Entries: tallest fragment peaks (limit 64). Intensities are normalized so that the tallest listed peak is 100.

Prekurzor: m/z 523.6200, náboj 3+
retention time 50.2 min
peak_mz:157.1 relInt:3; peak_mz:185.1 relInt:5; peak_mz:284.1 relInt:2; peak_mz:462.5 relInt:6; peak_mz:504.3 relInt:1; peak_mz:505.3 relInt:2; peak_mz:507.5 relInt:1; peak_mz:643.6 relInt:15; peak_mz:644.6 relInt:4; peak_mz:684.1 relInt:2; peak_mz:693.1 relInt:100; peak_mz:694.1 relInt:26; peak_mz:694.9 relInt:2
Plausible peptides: {"AIVSQNVEVMTHLK": 0.60}
What each peak is:
y11^2 643.6
y12^2 693.1
b2 185.1
b3 284.1
a2 157.1

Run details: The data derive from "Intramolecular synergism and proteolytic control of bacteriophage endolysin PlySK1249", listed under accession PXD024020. The study covers Streptococcus agalactiae FSL S3-026 and Streptococcus dysgalactiae subsp. equisimilis SK1249. Peptidoglycan digests were filtered (5 kDa) and C18-desalted; gel bands and FASP-digested fractions were trypsin-digested. Nano-LC C18 reversed phase, data-dependent HCD on Q Exactive Plus or Orbitrap Fusion. The protein sample was treated with trypsin for digestion. Fragment tolerance: 0.5 m/z.